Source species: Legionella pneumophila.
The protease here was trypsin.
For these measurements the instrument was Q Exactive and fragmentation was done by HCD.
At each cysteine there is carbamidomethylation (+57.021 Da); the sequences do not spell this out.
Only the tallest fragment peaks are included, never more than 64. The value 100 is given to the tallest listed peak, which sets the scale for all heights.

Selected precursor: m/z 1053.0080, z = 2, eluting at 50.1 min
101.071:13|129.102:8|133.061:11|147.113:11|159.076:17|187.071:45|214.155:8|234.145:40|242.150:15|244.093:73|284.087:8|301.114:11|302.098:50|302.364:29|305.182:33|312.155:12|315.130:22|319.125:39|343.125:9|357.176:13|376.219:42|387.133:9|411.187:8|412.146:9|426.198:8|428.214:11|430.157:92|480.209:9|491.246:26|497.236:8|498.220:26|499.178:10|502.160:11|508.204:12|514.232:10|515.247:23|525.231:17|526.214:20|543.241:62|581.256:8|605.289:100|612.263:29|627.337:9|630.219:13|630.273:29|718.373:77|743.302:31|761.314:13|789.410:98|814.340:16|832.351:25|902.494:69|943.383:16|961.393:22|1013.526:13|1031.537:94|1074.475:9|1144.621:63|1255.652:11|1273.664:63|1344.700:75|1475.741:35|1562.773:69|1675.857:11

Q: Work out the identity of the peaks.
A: y(1) +K = 147.113 | y(2) +S = 234.145 | y(3) +A = 305.182 | y(4) +A = 376.219 | y(5) +D = 491.246 | y(6) +N = 605.289 | y(7) +I = 718.373 | y(8) +A = 789.410 | y(9) +L = 902.494 | y(10) +E = 1031.537 | y(11) +I = 1144.621 | y(12) +E = 1273.664 | y(13) +A = 1344.700 | y(14) +M = 1475.741 | y(15) +S = 1562.773 | y(16) +L = 1675.857 | b(2) +DA = 187.071 | b(3) +D = 302.098 | b(4) +Q = 430.157 | b(5) +L = 543.241 | b(6) +S = 630.273 | b(7) +M = 761.314 | b(8) +A = 832.351 | b(9) +E = 961.393 | b(10) +I = 1074.475 | y(1)-H2O = 129.102 | y(10)-H2O = 1013.526 | y(12)-H2O = 1255.652 | b(3)-H2O = 284.087 | b(4)-H2O = 412.146 | b(5)-H2O = 525.231 | b(5)-NH3 = 526.214 | b(6)-H2O = 612.263 | b(7)-H2O = 743.302 | b(8)-H2O = 814.340 | b(9)-H2O = 943.383 | a(2) = 159.076 | a(5) = 515.247 | int QL-CO = 214.155 | int QL = 242.150 | int DQ = 244.093 | int NDA = 301.114 | int ADQ = 315.130 | int DQL = 357.176 | int ADQL = 428.214 | imm Q = 101.071

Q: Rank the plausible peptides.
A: DADQLSMAEIELAINDAASK
Probability: 0.99

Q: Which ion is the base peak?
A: Assignment for m/z 605.289: y(6), i.e. the last 6 residues (NDAASK), charge 1+.

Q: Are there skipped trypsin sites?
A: No missed sites.

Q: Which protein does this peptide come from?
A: Dihydrolipoyllysine-residue succinyltransferase component of 2-oxoglutarate dehydrogenase complex (C3928_03330, A0A2S6F615), residues 290 to 309; number of other genes with the same peptide: 2.